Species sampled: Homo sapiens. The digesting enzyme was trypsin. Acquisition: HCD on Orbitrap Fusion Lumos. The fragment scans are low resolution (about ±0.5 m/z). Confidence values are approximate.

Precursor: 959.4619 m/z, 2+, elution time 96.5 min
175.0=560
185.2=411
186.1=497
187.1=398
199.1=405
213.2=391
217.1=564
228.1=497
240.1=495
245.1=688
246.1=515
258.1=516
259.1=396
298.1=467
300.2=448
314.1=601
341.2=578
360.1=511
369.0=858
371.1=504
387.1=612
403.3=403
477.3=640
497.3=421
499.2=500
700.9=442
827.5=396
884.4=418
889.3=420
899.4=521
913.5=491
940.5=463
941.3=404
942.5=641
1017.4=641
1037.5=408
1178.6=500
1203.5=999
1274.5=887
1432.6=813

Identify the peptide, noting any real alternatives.
EQEVSAAWQALLDACAGR - confident

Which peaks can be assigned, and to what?
175.0,y1
240.1,b2-H2O
258.1,b2
369.0,b3-H2O
387.1,b3
477.3,y5
889.3,y9
1017.4,y10
1203.5,y11
1274.5,y12
1432.6,y14

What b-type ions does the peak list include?
b2 and b3.

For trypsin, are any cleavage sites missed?
None.